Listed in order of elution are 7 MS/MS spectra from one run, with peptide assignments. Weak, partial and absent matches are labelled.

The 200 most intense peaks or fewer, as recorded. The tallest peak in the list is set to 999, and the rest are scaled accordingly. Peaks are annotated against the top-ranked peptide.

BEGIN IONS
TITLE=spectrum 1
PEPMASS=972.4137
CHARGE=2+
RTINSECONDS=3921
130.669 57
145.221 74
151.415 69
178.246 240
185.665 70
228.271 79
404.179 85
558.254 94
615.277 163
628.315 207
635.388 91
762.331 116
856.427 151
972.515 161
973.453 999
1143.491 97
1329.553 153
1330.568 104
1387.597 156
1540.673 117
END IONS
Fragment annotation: y4 at 404.179, y6 +PG at 558.254, y7 +G at 615.277, b5 at 628.315, b7 +IN[Deamidated] at 856.427, b10 +GDD at 1143.491, b12 +GE at 1329.553, b15 +GPG at 1540.673, b15-17^2 at 762.331, b12 iso1 at 1330.568
Ranking:
1. RLNEDIN[Deamidated]GDDGEGPGPSNS | 90%

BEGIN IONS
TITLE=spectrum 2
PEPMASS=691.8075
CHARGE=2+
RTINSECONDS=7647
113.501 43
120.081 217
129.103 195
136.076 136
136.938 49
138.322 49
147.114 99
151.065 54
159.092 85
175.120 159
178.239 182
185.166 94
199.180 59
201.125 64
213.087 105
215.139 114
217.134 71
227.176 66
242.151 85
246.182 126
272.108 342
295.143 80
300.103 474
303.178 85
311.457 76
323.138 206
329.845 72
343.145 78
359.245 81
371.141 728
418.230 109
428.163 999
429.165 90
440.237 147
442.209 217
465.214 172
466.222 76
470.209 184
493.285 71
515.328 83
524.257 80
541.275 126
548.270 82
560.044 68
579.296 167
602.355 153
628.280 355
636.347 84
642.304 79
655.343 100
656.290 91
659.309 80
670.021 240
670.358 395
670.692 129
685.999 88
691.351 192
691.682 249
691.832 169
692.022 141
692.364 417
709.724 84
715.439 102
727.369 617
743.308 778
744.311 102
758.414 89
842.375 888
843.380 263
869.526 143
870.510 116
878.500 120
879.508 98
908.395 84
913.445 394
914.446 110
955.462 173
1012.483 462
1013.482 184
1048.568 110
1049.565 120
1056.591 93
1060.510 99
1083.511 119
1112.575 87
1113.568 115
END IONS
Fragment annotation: y1 +K at 147.114, y4 +C[Carbamidomethyl]AS at 465.214, y5 +Y at 628.280, y6 +D at 743.308, y7 +V at 842.375, y8 +L at 955.462, y9 +G at 1012.483, y10 +A at 1083.511, b3 +C[Pyro-carbamidomethyl]GV at 300.103, b4 +A at 371.141, b5 +G at 428.163, y1-18 at 129.103, a3 at 272.108, a4 at 343.145, int(AGL) at 242.151, Imm-Y at 136.076, b5 iso1 at 429.165, y6 iso1 at 744.311, y7 iso1 at 843.380, y9 iso1 at 1013.482
Ranking:
1. C[Pyro-carbamidomethyl]GVAGLVDYC[Carbamidomethyl]ASK | 70%

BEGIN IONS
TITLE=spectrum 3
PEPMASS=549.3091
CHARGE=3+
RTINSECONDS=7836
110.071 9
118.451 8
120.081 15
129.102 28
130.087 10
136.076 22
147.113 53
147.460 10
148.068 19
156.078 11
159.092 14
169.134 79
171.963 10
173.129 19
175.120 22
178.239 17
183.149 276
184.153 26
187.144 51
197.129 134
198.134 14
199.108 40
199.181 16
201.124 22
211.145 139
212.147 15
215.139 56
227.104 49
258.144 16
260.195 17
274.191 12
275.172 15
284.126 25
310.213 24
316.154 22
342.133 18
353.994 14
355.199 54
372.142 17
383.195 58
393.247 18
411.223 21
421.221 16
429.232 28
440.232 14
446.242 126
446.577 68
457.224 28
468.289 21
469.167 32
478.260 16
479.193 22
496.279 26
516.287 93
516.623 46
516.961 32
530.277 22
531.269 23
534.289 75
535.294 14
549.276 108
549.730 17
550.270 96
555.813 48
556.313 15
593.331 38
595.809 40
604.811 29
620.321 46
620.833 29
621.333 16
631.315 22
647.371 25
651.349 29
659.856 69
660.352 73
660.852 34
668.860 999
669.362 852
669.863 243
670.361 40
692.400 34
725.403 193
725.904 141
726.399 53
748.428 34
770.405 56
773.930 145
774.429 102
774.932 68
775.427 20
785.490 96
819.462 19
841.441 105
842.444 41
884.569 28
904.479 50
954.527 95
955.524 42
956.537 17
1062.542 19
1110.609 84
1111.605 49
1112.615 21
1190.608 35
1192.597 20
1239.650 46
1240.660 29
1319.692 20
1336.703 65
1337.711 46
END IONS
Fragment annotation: no assignments
Ranking: no reliable match

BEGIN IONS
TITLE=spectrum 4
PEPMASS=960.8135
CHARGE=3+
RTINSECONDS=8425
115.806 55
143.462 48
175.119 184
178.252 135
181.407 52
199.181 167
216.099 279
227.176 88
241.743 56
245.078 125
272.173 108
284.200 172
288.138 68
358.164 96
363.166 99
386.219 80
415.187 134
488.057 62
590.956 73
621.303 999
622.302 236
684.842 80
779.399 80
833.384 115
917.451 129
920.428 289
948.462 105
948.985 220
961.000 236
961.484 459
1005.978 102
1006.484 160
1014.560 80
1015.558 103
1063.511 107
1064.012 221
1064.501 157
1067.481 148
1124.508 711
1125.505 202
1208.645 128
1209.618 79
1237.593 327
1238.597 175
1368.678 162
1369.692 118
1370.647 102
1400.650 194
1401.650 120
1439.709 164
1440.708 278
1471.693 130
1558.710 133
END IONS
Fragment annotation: y1 +R at 175.119, y2 +P at 272.173, y3 +N at 386.219, y9 at 1014.560, y11 +GH at 1208.645, y12 +C[Carbamidomethyl] at 1368.678, y12^2 at 684.842, y13 +A at 1439.709, y19^2 at 948.462, y20^2 +N[Deamidated] at 1005.978, y21^2 +D at 1063.511, b2 +II at 227.176, b3 +G at 284.200, b15 at 1440.708, a2 at 199.181, int(GGT) at 216.099, int(IDE) at 358.164, int(GIDE) at 415.187, y20^2 iso1 at 1006.484, y9 iso1 at 1015.558, y21^2 iso1 at 1064.012, y12 iso1 at 1369.692
Ranking:
1. IIGIDEIDN[Deamidated]GGGTAIAC[Carbamidomethyl]GHDLTSIVNPR via the M+1 peak | 90%

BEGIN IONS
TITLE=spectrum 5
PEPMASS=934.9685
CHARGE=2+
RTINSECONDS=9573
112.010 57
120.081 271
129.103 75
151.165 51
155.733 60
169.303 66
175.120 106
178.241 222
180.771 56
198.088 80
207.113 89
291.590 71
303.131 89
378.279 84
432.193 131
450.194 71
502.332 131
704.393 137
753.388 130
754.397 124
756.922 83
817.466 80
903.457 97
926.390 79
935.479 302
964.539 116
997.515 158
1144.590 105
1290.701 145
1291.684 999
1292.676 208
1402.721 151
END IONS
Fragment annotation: y4 at 502.332, y6 +SN[Deamidated] at 704.393, y7 +L at 817.466, y8 +F at 964.539, y11 +PTE at 1291.684, b4 at 303.131, b5 +F at 450.194, y1-18 at 129.103, y12-17 at 1402.721, b3-18 at 198.088, b5-18 at 432.193, Imm-F at 120.081
Ranking:
1. ASGSFQPTEFLSN[Deamidated]LLEK | 90%

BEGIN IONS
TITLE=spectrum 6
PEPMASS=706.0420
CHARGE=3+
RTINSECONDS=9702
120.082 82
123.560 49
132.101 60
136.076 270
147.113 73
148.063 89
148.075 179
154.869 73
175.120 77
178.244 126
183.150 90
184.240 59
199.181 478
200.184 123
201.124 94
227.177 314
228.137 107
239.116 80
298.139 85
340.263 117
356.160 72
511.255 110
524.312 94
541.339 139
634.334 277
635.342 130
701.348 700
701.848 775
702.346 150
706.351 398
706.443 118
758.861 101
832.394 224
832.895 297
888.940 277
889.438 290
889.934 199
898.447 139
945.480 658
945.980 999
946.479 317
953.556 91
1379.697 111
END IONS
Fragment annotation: y1 +R at 175.120, y5 at 634.334, y7 +TY at 898.447, y12^2 at 701.348, y13^2 +D at 758.861, y14^2 +F at 832.394, y15^2 +I at 888.940, y16^2 +L at 945.480, b2 +LI at 227.177, b3 +L at 340.263, a2 at 199.181, Imm-F at 120.082, Imm-Y at 136.076, a2 iso1 at 200.184, y5 iso1 at 635.342, y12^2 iso1 at 701.848, y12^2 iso2 at 702.346, y14^2 iso1 at 832.895, y15^2 iso1 at 889.438, y15^2 iso2 at 889.934, y16^2 iso1 at 945.980, y16^2 iso2 at 946.479
Ranking:
1. LILIFDPAIEATYPSFQR with a sodium ion in place of a proton (+21.982 Da) (unlocalised) | 40%

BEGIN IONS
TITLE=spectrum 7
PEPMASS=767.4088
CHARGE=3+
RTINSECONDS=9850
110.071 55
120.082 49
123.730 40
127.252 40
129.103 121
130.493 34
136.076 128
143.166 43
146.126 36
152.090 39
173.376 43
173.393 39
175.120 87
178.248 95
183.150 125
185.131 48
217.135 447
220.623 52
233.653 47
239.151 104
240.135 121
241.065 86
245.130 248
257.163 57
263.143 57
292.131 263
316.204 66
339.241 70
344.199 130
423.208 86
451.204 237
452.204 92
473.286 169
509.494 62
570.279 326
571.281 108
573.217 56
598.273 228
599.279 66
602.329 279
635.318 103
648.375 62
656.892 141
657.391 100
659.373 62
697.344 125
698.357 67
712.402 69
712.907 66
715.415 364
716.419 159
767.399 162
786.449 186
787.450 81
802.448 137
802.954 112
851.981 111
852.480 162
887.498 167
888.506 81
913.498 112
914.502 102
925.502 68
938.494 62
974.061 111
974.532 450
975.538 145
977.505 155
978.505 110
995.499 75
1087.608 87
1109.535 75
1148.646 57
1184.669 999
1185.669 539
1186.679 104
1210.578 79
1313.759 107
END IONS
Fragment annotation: y1 +R at 175.120, y4 +NAL at 473.286, y5 +E at 602.329, y6 +I at 715.415, y7 +A at 786.449, y8 +T at 887.498, y9 +S at 974.532, y10 +I at 1087.608, y11 +P at 1184.669, y12^2 +K at 656.892, y14^2 +YQ at 802.448, y15^2 +V at 851.981, b2 +C[Pyro-carbamidomethyl]P at 241.065, b4 +LP at 451.204, b5 +F at 598.273, b6 +V at 697.344, y12-17^2 at 648.375, y13-17^2 at 712.402, b12-18^2 at 698.357, a4 at 423.208, a5 at 570.279, int(AI) at 185.131, int(PF-28) at 217.135, int(PF) at 245.130, int(QK) at 257.163, int(YQ) at 292.131, int(KPI) at 339.241, int(PFV) at 344.199, int(PFVYQ) at 635.318, Imm-F at 120.082, Imm-Y at 136.076, b4 iso1 at 452.204, a5 iso1 at 571.281, b5 iso1 at 599.279, y12^2 iso1 at 657.391, y13-17^2 iso1 at 712.907, y6 iso1 at 716.419, y7 iso1 at 787.450, y14^2 iso1 at 802.954, y15^2 iso1 at 852.480, y8 iso1 at 888.506, y9 iso1 at 975.538, y11 iso1 at 1185.669, y11 iso2 at 1186.679
Ranking:
1. C[Pyro-carbamidomethyl]PLPFVYQKPISTAIENALR | 75%

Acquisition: Sample origin: Caenorhabditis elegans. About 1,500 worms per replicate were lysed with SDS/guanidinium buffer, sonicated with glass beads, reduced, alkylated and digested by SP3. Label-free DDA HCD nanoLC-MS/MS used a 2 h gradient on a 50 cm C18 column with an Orbitrap Fusion Lumos. Experimental condition: material: whole body; genotype: wild type; treatment: Pseudomonas lurida MYb11; time: 12 h post L4 (young adult); medium: peptone-free medium plates. Proteins were cut into peptides with trypsin. Acquisition details: instrument Orbitrap Fusion Lumos, fragmentation HCD.